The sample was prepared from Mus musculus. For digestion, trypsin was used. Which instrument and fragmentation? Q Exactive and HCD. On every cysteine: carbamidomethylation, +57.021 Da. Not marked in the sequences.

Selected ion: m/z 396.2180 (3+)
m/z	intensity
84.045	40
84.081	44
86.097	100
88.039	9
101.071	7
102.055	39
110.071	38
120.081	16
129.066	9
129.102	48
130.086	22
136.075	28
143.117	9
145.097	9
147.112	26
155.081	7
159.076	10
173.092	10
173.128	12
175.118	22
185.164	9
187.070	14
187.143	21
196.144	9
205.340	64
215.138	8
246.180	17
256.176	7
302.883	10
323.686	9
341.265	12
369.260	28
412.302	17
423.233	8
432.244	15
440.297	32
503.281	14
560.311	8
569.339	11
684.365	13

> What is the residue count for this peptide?
The peptide has 11 residues.

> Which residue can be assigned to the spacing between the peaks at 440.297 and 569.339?
The two peaks differ by 129.042; this matches glutamate (E), residue mass 129.043.

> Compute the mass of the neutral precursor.
1185.632 Da, where the mass equals 3 times (m/z − 1.00728).

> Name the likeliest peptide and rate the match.
  RVLAEDAGEVK [99%]

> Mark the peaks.
y1 at 147.11, y2 at 246.18, y4 at 432.24, y5 at 503.28, b2 at 256.18, b3 at 369.26, b4 at 440.30, b5 at 569.34, b6 at 684.37, y1-18 at 129.10, y1-17 at 130.09, b2-17^2 at 120.08, a3 at 341.27, a4 at 412.30, immonium E-18 at 84.05, immonium K-17 at 84.08, immonium L/I at 86.10, immonium D at 88.04, immonium E at 102.06

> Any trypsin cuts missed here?
1 missed: after R1.

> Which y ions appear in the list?
y1, y2, y4 and y5.

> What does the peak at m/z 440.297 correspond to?
m/z 440.297 is b4: the first 4 residues (RVLA), charge 1+.